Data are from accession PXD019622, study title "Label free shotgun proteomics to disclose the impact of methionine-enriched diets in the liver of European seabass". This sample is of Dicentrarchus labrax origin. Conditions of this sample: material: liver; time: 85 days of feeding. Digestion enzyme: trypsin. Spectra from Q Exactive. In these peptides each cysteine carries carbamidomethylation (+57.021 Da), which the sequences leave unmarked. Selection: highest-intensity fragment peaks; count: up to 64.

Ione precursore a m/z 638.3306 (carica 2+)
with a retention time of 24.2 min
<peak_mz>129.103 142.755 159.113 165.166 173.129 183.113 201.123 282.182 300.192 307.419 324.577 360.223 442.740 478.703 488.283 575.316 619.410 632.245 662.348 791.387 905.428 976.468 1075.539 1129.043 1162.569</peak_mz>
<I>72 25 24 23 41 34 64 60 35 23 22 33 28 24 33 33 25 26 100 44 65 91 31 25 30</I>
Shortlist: {"ISVANESSQNVK": "confident, 99%"}
Mods: none; Molecular formula: C52H90N16O21; Monoisotopic mass: 1274.6466 Da; Precursor error: +0.0 ppm; Matched intensity: 76%; Backbone bonds with an ion: 9 of 11; Organism: Dicentrarchus labrax; Precursor neutral mass: 1274.647 Da; Residues whose order the peaks leave open: N10-K12
Identified fragments:
  360.223 y(3)
  488.283 y(4)
  575.316 y(5)
  662.348 y(6)
  791.387 y(7)
  905.428 y(8)
  976.468 y(9)
  1075.539 y(10)
  1162.569 y(11)
  201.123 b(2)
  300.192 b(3)
  129.103 y(1)-H2O
  183.113 b(2)-H2O
  282.182 b(3)-H2O
  173.129 a(2)